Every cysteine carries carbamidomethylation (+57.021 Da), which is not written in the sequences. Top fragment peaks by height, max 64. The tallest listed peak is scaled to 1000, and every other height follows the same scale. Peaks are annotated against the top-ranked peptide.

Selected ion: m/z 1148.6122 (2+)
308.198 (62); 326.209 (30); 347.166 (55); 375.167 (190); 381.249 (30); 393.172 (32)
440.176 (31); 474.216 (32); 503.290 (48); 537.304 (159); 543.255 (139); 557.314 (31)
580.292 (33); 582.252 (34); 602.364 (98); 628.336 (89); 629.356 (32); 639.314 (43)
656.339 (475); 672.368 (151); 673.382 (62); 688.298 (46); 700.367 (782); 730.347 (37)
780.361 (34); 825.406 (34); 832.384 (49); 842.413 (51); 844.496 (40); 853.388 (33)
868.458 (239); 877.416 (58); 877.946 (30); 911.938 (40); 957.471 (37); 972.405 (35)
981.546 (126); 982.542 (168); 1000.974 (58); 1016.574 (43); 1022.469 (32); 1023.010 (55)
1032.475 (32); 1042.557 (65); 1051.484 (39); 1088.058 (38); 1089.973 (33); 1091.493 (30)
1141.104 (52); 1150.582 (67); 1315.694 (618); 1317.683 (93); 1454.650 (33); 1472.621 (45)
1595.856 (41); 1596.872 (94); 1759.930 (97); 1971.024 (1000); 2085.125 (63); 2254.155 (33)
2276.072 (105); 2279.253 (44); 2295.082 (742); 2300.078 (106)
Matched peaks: [(1971.024, "y18"), (700.367, "b6"), (1315.694, "y12"), (656.339, "int. PNYPAI"), (868.458, "b8"), (375.167, "int. PNY"), (537.304, "b5"), (543.255, "int. PNYPA"), (981.546, "b9"), (602.364, "y5"), (1759.930, "y16"), (1596.872, "y15"), (1042.557, "y19++"), (308.198, "b3-H2O"), (503.290, "y4"), (1016.574, "y9"), (844.496, "y7"), (326.209, "b3")]
Proposed peptide: [Delta:H(2)C(2)]-VSLPNYPAIPSDATLEVQSLR
ID confidence: 90%
Mods: an acetaldehyde adduct on the N-terminus | Monoisotopic mass: 2295.2111 Da | Precursor mass error: -0.5 ppm | Explained intensity: 59% | Cleavages seen: 10 of 20 | Residues whose order the peaks leave open: V1-S2, P4-N5, P7-A8, P10-D12, A13-T14, L15-E16, Q18-R21

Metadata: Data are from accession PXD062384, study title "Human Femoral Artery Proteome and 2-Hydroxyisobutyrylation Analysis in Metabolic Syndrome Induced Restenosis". Material from Homo sapiens was analysed. Protease used: trypsin. The measurements were made on timsTOF Pro. These are deconvoluted peaks, so an ion of higher charge, the precursor included, can appear at its 1+ m/z.